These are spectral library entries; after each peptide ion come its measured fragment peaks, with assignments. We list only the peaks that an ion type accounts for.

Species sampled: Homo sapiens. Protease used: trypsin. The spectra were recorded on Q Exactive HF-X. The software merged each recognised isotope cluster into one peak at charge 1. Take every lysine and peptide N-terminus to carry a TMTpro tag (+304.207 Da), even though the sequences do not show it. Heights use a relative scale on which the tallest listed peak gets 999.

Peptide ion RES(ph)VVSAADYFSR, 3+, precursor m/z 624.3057
m/z 112.087 I 109 "immonium R-NH3"
m/z 120.081 I 323 "immonium F"
m/z 136.076 I 340 "immonium Y"
m/z 158.093 I 128 "y1-NH3"
m/z 175.119 I 403 "y1"
m/z 231.161 I 139 "b1^2+"
m/z 245.125 I 146 "y2-NH3"
m/z 562.364 I 198 "a2"
m/z 572.283 I 958 "y4"
m/z 659.380 I 999 "b3-H3PO4"
m/z 687.310 I 134 "y5"
m/z 758.348 I 183 "y6"
m/z 758.448 I 250 "b4-H3PO4"
m/z 916.415 I 256 "y8"
m/z 1015.484 I 346 "y9"
m/z 1114.555 I 201 "y10"
m/z 1183.573 I 139 "y11-H3PO4"
m/z 1201.651 I 661 "b9-H3PO4"
Reliability: 99%

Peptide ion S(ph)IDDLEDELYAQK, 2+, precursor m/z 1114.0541
m/z 305.214 I 489 "intact tag"
m/z 451.320 I 999 "y1"
m/z 487.320 I 281 "b2-H3PO4"
m/z 562.352 I 198 "y2-NH3"
m/z 579.379 I 609 "y2"
m/z 602.348 I 445 "b3-H3PO4"
m/z 650.416 I 912 "y3"
m/z 717.375 I 797 "b4-H3PO4"
m/z 813.480 I 596 "y4"
m/z 815.352 I 111 "b4"
m/z 830.459 I 221 "b5-H3PO4"
m/z 926.564 I 266 "y5"
m/z 959.501 I 273 "b6-H3PO4"
m/z 1055.606 I 253 "y6"
m/z 1074.527 I 544 "b7-H3PO4"
m/z 1170.633 I 192 "y7"
m/z 1203.571 I 582 "b8-H3PO4"
m/z 1299.674 I 98 "y8"
m/z 1316.655 I 437 "b9-H3PO4"
m/z 1412.762 I 148 "y9"
m/z 1479.717 I 269 "b10-H3PO4"
m/z 1527.788 I 94 "y10"
m/z 1550.757 I 153 "b11-H3PO4"
Reliability: 99%

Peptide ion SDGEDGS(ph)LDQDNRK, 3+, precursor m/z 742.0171
m/z 305.214 I 332 "intact tag"
m/z 451.320 I 349 "y1"
m/z 507.273 I 444 "b2"
m/z 693.336 I 178 "b4"
m/z 721.464 I 999 "y3"
m/z 808.367 I 443 "b5"
m/z 810.395 I 282 "y12-H3PO4^2+"
m/z 964.550 I 878 "y5"
m/z 1079.580 I 160 "y6"
m/z 1162.512 I 302 "b9-H3PO4"
m/z 1318.704 I 843 "y9-H3PO4"
m/z 1405.603 I 154 "b11-H3PO4"
Reliability: 99%